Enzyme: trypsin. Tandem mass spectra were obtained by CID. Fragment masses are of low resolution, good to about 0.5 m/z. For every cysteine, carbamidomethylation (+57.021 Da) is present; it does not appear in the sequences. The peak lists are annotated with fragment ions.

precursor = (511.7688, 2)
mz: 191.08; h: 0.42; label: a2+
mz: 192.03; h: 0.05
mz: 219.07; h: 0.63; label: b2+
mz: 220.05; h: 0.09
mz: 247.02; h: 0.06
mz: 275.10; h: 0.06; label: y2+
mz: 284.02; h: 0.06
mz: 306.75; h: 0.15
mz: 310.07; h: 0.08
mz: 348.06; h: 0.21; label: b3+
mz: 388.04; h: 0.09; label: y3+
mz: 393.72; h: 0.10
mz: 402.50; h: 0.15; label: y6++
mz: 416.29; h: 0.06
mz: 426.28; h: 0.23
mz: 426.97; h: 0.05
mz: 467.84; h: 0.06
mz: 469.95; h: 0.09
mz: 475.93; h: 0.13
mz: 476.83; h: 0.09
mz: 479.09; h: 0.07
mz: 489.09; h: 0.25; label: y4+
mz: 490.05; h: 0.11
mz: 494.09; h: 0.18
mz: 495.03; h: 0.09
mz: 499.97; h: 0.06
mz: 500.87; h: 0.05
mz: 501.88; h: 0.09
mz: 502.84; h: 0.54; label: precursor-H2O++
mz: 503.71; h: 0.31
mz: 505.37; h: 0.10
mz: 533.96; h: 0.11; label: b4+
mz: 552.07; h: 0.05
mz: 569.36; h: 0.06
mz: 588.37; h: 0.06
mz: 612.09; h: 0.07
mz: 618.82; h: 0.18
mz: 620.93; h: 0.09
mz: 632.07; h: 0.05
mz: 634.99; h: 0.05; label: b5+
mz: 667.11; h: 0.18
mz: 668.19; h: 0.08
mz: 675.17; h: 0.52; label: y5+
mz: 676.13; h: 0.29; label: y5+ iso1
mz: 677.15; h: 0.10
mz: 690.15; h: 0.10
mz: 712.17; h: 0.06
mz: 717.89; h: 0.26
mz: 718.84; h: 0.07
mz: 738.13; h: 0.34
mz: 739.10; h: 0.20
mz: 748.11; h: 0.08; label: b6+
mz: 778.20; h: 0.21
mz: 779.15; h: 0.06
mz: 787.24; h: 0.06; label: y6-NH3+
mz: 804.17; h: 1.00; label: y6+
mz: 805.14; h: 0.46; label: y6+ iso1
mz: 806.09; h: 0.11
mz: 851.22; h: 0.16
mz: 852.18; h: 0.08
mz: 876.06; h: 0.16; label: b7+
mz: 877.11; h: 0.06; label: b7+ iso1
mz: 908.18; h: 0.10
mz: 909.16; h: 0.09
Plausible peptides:
1. AFEWTLQK (confidence 99%)
PTMs: none
Monoisotopic mass: 1021.5233 Da
Error: -0.2 ppm
Explained intensity: 50%
Bond coverage: 6 of 7
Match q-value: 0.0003
Order not fixed by the main ion series: A1-F2